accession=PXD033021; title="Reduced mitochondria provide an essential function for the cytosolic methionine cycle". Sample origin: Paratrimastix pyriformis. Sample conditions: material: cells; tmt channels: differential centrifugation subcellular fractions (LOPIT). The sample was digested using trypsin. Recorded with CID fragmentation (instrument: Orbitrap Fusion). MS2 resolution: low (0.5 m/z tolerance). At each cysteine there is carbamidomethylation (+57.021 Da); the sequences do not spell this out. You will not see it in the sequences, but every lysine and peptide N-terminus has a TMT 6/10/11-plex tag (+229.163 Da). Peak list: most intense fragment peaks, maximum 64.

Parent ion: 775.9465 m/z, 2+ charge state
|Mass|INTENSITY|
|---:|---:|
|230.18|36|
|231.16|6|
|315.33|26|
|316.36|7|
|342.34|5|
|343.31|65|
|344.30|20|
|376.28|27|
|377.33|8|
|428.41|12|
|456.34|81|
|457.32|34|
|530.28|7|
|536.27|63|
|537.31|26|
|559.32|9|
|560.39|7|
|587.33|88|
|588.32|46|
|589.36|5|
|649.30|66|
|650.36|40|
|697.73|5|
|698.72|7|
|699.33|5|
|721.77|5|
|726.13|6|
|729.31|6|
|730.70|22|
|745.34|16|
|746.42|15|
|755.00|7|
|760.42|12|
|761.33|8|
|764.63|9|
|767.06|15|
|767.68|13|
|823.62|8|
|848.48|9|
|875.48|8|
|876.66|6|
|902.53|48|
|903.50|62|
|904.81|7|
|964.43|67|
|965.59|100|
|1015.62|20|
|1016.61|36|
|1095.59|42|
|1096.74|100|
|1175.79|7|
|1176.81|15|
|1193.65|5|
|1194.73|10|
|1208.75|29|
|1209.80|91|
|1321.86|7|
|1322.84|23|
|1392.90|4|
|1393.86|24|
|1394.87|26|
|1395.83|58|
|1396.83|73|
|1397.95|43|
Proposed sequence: LLMWEICK
Confidence: high, 99%
Mods: only the fixed ones | Precursor error: +1.2 ppm | Bond coverage: 6 of 7 | Measured neutral mass: 1549.878 Da | Order not fixed by the main ion series: W4-E5
Labelled peaks: {"y1+": 376.28, "y2+": 536.27, "y3+": 649.30, "y5+": 964.43, "y6+": 1095.59, "y7+": 1208.75, "b1+": 343.31, "b2+": 456.34, "b3+": 587.33, "b5+": 902.53, "b6+": 1015.62, "b7+": 1175.79, "y4-H2O+": 760.42, "a1+": 315.33, "a2+": 428.41, "a3+": 559.32, "parent-H2O++": 767.06, "y1+ isotope": 377.33, "b2+ isotope": 457.32, "y2+ isotope": 537.31, "b3+ isotope": 588.32}